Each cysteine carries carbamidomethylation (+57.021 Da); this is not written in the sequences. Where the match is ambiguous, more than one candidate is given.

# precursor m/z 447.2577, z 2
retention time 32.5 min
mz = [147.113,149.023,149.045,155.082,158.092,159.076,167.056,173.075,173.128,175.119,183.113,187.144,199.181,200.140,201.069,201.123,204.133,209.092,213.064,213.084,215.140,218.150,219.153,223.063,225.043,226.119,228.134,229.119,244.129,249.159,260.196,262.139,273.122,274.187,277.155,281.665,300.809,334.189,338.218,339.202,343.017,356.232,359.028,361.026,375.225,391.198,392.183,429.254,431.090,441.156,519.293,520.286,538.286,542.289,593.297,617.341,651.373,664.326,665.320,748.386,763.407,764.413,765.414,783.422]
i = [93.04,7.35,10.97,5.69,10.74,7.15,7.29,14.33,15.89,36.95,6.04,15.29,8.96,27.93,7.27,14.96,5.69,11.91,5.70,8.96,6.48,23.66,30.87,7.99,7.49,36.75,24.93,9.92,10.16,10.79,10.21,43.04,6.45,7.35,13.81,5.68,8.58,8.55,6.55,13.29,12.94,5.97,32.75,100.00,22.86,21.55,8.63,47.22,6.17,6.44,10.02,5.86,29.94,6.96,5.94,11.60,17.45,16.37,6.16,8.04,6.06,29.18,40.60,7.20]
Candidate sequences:
  KNIYIDK, 99%
Precursor mass error: -1.1 ppm; Share of listed intensity explained: 34%; Bond coverage: 6 of 6; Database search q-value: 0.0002; Source protein: Succinate--CoA ligase [ADP/GDP-forming] subunit alpha, mitochondrial (Suclg1, P13086); Location: 48-54; Organism: Rattus norvegicus; Observed mass: 892.501 Da; Order not shown by the fragments: none
Ions assigned: 147.113 -> y1, 262.139 -> y2, 765.414 -> y6, 226.119 -> b2-NH3, 538.286 -> y4, 375.225 -> y3, 391.198 -> NIY internal, 651.373 -> y5, 339.202 -> b3-NH3, 244.129 -> y2-H2O, 519.293 -> b4, 392.183 -> YID internal, 748.386 -> y6-NH3, 338.218 -> b3-H2O, 356.232 -> b3

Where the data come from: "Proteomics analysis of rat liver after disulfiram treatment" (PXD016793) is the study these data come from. Sample from Rattus norvegicus. Proteolysis was carried out with trypsin. MS/MS on Q Exactive, fragmentation by HCD.